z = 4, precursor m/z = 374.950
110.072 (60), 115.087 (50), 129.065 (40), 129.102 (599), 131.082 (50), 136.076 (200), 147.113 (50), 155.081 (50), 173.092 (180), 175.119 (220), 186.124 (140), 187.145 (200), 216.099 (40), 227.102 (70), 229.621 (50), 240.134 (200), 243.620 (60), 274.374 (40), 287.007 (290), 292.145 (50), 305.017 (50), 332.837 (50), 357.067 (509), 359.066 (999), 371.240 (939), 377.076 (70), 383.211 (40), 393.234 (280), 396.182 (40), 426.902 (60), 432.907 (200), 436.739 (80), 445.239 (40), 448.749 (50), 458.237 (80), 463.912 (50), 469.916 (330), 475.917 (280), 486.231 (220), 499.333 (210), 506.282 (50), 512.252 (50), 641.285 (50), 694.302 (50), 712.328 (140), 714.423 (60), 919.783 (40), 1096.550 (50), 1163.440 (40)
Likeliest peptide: AEREPEASQKPVR
Confidence: 99%
PTMs: none
Chemical formula: C62H105N21O22
Calculated mass: 1495.7743 Da
Backbone bonds with an ion: 9 of 12
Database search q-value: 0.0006
Taxon: Mus musculus
Neutral mass: 1495.771 Da
Peak identities:
173.092: a2
175.119: y1
186.124: y3^2+
216.099: internal-SQ
227.102: internal-EP
243.620: b4^2+
292.145: b5^2+
371.240: y3
393.234: y7^2+
432.907: y11^3+
448.749: y8-H2O^2+
458.237: a4
475.917: y12^3+
486.231: b4
499.333: y4
506.282: y9^2+
712.328: b6
714.423: y6

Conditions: Sample source (organism): Mus musculus. Sample conditions: material: brain. The digestion used trypsin. Spectra were acquired on Q Exactive.